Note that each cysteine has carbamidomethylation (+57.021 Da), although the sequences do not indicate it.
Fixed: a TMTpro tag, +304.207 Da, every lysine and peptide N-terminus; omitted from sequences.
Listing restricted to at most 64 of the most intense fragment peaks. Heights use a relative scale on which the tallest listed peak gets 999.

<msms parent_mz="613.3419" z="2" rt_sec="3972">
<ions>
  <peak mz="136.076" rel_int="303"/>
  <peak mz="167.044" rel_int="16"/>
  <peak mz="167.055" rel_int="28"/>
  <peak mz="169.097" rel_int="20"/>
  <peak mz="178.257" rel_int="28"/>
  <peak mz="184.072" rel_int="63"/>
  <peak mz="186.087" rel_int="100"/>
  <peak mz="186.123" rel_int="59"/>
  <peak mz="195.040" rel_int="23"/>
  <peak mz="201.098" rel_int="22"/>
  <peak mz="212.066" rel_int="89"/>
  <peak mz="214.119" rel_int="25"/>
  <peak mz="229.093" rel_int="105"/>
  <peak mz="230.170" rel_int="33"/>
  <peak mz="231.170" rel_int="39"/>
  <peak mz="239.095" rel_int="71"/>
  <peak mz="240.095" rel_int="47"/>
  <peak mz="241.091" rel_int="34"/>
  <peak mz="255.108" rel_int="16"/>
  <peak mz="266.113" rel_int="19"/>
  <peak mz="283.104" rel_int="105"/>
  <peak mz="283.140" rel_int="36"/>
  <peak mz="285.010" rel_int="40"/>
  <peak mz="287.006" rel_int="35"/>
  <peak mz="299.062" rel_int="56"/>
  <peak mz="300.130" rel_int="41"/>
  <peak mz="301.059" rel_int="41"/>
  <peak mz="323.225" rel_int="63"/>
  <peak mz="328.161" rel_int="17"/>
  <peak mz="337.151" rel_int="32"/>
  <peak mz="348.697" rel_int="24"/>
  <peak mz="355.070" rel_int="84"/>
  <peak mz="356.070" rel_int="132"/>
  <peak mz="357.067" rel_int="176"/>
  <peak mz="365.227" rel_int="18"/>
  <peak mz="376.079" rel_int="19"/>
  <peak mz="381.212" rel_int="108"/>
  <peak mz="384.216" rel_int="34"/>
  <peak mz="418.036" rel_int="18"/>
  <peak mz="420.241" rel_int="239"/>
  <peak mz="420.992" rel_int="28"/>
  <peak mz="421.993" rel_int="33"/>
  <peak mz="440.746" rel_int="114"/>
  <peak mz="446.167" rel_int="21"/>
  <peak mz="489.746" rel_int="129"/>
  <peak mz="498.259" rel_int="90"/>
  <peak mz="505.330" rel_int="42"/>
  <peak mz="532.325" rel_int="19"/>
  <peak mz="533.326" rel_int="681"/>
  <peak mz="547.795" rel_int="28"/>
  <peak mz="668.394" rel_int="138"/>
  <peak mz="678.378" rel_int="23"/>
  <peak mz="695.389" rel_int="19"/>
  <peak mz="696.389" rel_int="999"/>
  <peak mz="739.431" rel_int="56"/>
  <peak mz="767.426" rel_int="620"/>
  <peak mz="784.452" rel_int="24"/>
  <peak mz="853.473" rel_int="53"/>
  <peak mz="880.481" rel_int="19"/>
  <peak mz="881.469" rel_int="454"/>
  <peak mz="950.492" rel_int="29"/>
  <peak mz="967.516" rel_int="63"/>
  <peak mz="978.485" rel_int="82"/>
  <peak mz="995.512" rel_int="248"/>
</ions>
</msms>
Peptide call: DLYANNVL
How sure: 99%
PTMs: only the fixed ones; Elemental formula: C49[13C]7H89N11[15N]2O17; Theoretical neutral mass: 1224.6675 Da; Precursor error: +1.4 ppm; Cleavages seen: 6 of 7; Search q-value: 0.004; Cleavage: one end was not made by the enzyme; Residues the ladder does not order: V7-L8
Assignments: 231.17 is y2; 420.24 is b1; 533.33 is b2; 696.39 is b3; 767.43 is b4; 881.47 is b5; 995.51 is b6; 678.38 is b3-H2O; 978.49 is b6-NH3; 505.33 is a2; 668.39 is a3; 739.43 is a4; 853.47 is a5; 967.52 is a6; 186.09 is internal AN; 186.12 is internal NV-CO; 201.10 is internal NN-CO; 214.12 is internal NV; 229.09 is internal NN; 300.13 is internal ANN; 328.16 is internal NNV; 136.08 is imm Y

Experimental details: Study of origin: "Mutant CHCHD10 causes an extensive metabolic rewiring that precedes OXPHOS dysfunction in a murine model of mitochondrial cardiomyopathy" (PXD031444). This one is from Mus musculus. Conditions of this sample: material: heart. Proteolysis was carried out with trypsin. Note that the data were acquired on Orbitrap Fusion Lumos with HCD fragmentation.